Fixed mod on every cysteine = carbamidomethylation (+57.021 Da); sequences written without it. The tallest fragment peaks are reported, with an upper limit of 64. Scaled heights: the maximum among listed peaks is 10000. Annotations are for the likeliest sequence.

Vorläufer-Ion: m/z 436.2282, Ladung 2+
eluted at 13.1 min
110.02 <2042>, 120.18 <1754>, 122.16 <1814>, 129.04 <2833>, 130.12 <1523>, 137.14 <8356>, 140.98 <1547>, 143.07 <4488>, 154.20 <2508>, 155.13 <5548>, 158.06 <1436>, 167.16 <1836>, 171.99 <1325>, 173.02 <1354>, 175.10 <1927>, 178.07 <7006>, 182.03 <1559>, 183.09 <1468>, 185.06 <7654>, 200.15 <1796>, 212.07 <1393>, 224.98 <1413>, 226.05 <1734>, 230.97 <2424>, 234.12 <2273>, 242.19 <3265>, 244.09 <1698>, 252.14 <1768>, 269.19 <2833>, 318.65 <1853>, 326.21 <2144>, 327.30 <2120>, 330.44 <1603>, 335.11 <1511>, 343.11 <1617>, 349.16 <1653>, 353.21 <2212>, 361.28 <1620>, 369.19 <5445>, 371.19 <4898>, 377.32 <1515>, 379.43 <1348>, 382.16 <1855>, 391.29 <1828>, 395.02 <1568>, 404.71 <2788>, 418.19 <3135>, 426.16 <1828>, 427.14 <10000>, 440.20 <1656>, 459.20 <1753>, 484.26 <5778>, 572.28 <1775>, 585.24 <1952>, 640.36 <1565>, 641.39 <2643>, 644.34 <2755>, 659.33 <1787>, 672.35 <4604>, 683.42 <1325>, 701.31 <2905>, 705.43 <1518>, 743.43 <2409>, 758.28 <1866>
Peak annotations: y1 = 185.06; y2 = 242.19; y3 = 371.19; y4 = 484.26; y5 = 585.24; y6 = 672.35; y7 = 743.43; b2 = 200.15; y1-18 = 167.16; y3-18 = 353.21; b2-18 = 182.03; b3-18 = 269.19; precursor-18(2+) = 427.14
Proposed sequence: QASTLEGR(+10) (prob. 0.99)
PTMs: a heavy SILAC label on R8; Calculated monoisotopic mass: 870.4435 Da; Precursor mass error: -1.9 ppm; Share of listed intensity explained: 30%; Cleavages seen: 7 of 7; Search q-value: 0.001; Protein match: Exosome complex exonuclease RRP44 (DIS3, Q9Y2L1); Organism: Homo sapiens; Measured neutral mass: 870.442 Da; Residues the ladder does not order: none

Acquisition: Derived from Homo sapiens. Experimental condition: strain: HEK293 Flp-In T-REx; material: whole cell lysate; medium: SILAC DMEM high glucose with 10% dialyzed FBS; time: 72 h after siRNA transfection; silac mix: TRABD siRNA versus non-targeting siRNA. Digest: trypsin. Fragmentation by HCD; spectra measured on Orbitrap Ascend. Low-resolution MS/MS; allow 0.5 m/z on fragment masses.